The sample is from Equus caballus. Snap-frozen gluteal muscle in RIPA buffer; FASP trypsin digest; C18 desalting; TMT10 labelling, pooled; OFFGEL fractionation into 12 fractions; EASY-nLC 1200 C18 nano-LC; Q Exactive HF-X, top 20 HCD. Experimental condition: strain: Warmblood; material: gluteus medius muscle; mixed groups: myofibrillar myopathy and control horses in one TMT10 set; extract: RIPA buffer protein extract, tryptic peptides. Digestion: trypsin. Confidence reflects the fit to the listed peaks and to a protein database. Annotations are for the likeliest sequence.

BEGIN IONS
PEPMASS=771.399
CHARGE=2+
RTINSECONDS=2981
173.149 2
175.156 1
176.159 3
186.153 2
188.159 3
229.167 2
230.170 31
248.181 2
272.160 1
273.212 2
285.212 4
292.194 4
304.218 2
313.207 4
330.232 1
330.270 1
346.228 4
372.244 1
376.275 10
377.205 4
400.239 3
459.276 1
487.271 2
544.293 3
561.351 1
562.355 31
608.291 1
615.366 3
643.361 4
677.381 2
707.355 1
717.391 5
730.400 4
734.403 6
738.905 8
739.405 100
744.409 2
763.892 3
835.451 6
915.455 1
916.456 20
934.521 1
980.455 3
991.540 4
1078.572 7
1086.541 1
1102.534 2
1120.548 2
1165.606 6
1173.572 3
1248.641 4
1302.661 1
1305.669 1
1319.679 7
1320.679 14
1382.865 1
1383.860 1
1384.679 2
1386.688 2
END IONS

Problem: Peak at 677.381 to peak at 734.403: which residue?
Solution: Spacing 57.022 -> glycine (G), residue mass 57.021.

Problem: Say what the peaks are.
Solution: 376.275: y(1), 562.355: y(2), 677.381: y(3), 734.403: y(4), 835.451: y(5), 934.521: y(6), 991.540: y(7), 1078.572: y(8), 1165.606: y(9), 377.205: b(1), 608.291: b(4), 707.355: b(5), 980.455: b(8), 487.271: y(7)-H2O^2, 400.239: b(2)-CH4SO, 544.293: b(4)-CH4SO, 643.361: b(5)-CH4SO, 744.409: b(6)-CH4SO, 916.456: b(8)-CH4SO, 1102.534: b(9)-CH4SO, 739.405: parent-CH4SO^2, 230.170: tag ion

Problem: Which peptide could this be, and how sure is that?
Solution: [+229.1629]-M[+15.9949]SSGVTGDWK[+229.1629] - 99%